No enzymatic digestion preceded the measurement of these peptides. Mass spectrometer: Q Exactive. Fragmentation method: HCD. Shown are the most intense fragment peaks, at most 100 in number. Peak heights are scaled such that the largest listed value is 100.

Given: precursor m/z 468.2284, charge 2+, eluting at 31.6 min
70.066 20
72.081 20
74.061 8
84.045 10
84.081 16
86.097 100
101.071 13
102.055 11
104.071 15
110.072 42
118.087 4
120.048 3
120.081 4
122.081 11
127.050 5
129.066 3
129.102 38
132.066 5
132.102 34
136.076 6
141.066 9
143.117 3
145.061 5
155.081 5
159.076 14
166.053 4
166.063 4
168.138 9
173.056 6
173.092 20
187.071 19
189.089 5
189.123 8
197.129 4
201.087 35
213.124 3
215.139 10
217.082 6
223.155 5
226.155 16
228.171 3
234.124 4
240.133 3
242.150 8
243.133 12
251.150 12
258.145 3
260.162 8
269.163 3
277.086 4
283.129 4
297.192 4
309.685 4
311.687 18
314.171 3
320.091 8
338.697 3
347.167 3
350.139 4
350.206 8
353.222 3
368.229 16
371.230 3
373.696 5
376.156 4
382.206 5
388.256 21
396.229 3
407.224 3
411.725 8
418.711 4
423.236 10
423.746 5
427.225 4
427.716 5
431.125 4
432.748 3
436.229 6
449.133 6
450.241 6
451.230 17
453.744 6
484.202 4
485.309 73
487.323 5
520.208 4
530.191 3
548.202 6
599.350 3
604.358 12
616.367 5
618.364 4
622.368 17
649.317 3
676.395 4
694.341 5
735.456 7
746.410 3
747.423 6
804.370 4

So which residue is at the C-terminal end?
Leucine or isoleucine, i.e. L/I.

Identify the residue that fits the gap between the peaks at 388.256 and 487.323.
Gap 99.067: valine (V), residue mass 99.068.

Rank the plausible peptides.
GDM(+15.99)EVKQL 99%

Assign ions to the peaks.
72.08 (Imm-V) | 84.05 (Imm-E-H2O) | 84.08 (Imm-K-NH3) | 86.10 (Imm-L/I) | 101.07 (Imm-Q) | 102.06 (Imm-E) | 132.10 (y1) | 145.06 (a2) | 173.06 (b2) | 242.15 (y2-H2O) | 243.13 (y2-NH3) | 260.16 (y2) | 320.09 (b3) | 350.21 (y6-CH4SO²⁺) | 371.23 (y3-NH3) | 373.70 (y6-NH3²⁺) | 376.16 (internal-M(+15.99)EV) | 382.21 (y6²⁺) | 388.26 (y3) | 431.13 (b4-H2O) | 436.23 (p-CH4SO²⁺) | 449.13 (b4) | 484.20 (b5-CH4SO) | 487.32 (y4) | 520.21 (a5) | 530.19 (b5-H2O) | 548.20 (b5) | 616.37 (y5)

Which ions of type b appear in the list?
b2, b3, b4 and b5.

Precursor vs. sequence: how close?
Using the theoretical m/z of 468.2288, one obtains an error of -0.8 ppm.

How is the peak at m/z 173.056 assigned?
m/z 173.056 is labelled b2, which refers to the first 2 residues (GD), charge 1+.

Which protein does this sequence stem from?
Stathmin-3 (STMN3, Q9NZ72), residues 38 to 45.